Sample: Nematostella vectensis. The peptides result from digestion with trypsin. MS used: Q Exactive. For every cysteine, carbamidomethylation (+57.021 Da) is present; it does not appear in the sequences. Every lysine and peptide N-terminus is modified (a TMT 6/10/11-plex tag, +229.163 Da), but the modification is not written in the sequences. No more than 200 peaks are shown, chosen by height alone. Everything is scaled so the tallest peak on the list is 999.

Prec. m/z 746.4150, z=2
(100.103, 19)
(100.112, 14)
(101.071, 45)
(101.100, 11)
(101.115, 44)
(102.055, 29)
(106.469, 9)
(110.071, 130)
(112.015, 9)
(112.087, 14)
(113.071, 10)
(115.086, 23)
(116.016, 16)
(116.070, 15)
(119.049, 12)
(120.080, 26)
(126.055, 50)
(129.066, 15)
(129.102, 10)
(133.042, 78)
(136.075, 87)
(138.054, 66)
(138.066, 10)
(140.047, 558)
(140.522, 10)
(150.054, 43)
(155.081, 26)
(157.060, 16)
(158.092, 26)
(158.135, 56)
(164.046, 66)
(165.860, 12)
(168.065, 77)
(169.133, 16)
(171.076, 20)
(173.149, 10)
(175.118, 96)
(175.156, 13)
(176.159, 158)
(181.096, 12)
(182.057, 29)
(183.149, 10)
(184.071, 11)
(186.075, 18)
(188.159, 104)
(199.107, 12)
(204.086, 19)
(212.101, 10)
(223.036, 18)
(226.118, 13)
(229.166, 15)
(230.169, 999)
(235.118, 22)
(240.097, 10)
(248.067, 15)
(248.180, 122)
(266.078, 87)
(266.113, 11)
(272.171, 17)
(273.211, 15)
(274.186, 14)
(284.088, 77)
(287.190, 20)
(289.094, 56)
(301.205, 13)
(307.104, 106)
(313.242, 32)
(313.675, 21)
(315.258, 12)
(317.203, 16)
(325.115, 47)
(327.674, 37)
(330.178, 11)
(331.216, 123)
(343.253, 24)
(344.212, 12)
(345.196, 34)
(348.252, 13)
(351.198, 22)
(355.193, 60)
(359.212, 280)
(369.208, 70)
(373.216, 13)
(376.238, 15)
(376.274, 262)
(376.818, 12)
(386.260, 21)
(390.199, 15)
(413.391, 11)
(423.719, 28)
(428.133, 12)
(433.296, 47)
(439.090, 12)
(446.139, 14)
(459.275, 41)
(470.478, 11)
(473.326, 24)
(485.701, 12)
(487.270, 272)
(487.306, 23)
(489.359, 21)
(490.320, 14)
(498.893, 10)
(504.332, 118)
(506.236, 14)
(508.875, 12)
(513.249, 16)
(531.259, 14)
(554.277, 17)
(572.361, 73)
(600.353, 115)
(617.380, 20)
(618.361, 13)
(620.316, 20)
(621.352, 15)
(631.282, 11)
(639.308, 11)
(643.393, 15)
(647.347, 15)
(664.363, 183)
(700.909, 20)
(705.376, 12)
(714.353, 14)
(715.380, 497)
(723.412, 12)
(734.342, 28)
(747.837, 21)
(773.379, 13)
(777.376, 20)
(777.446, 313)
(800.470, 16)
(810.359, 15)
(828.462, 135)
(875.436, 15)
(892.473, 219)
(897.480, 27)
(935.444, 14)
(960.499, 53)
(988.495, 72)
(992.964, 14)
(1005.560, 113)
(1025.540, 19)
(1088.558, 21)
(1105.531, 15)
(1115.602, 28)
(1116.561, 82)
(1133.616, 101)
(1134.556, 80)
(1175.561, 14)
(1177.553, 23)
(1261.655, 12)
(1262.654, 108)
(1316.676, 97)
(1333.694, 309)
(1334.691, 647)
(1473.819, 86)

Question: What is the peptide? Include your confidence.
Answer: EQIDLCQK [99%]

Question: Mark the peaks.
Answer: 376.274 y1 +K | 504.332 y2 +Q | 664.363 y3 +C | 777.446 y4 +L | 892.473 y5 +D | 1005.560 y6 +I | 1133.616 y7 +Q | 359.212 b1 +E | 487.270 b2 +Q | 600.353 b3 +I | 715.380 b4 +D | 828.462 b5 +L | 988.495 b6 +C | 1116.561 b7 +Q | 487.306 y2-NH3 | 1115.602 y7-H2O | 331.216 a1 | 459.275 a2 | 572.361 a3 | 800.470 a5 | 960.499 a6 | 1088.558 a7 | 101.071 imm(Q) | 102.055 imm(E) | 133.042 imm(C(cam)) | 230.169 whole tag

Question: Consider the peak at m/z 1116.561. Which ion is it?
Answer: It is b7 at m/z 1116.561: the first 7 residues (EQIDLCQ), charge 1+.

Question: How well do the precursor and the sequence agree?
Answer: The mass error is -0.9 ppm, as the calculated m/z is 746.4157.

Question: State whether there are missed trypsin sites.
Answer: No site was missed.

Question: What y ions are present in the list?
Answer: y1, y2, y3, y4, y5, y6 and y7.